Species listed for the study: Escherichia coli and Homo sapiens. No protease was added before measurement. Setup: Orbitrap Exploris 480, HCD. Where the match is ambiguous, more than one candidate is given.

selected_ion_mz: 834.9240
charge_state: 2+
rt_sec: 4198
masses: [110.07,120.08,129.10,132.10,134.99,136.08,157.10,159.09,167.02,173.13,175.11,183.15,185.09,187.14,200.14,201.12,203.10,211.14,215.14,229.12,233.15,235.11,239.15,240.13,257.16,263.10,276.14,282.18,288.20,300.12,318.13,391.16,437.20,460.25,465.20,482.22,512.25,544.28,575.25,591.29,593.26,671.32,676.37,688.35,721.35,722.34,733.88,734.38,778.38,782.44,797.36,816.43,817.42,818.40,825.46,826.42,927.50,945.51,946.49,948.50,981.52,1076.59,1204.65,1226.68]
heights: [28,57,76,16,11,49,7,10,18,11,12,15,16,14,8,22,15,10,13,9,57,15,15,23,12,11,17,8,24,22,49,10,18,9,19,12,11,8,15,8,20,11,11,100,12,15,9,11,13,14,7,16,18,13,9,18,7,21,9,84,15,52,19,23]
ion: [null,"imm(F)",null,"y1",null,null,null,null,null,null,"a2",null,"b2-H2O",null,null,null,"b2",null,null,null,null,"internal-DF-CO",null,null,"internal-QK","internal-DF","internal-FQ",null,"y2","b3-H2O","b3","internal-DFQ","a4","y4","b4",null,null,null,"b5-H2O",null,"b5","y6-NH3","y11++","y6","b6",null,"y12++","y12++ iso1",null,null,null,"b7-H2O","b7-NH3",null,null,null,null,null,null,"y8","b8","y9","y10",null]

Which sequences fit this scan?
- TTDFQKIFPMGDRL (99%)